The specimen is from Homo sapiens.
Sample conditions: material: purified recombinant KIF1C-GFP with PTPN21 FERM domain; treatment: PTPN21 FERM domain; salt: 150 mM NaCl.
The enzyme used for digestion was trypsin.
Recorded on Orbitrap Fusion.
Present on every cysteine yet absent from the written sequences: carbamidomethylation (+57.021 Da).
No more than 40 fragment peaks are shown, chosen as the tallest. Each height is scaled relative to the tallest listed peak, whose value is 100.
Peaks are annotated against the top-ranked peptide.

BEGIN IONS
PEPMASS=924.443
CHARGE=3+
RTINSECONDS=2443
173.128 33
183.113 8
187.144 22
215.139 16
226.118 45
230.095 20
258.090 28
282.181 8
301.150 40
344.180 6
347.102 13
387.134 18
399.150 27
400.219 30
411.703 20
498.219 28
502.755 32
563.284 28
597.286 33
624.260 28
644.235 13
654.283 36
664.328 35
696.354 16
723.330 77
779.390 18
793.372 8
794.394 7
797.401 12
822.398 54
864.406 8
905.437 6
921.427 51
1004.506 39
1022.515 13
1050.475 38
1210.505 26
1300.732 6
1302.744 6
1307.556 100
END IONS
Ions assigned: {"y3": 301.150, "y4": 400.219, "y5": 563.284, "y6": 664.328, "y7": 793.372, "y8": 864.406, "y9": 921.427, "y10": 1050.475, "y11": 1210.505, "y12": 1307.556, "y12++": 654.283, "b10": 1022.515, "b2-H2O": 183.113, "b9-H2O": 905.437, "b10-H2O": 1004.506, "a2": 173.128, "internal TL-CO": 187.144, "internal TL": 215.139, "internal PQ": 226.118, "internal PC-CO": 230.095, "internal PC": 258.090, "internal TLE": 344.180, "internal CEG": 347.102, "internal EPC": 387.134, "internal PDGE": 399.150, "internal PDGEV": 498.219, "internal PDGEVV": 597.286, "internal PQPDGE": 624.260, "internal PCEGAE": 644.235}
Proposed peptide: SIPQPDGEVVVTLEPCEGAETYVN(-nh3)GK
Conf.: 0.40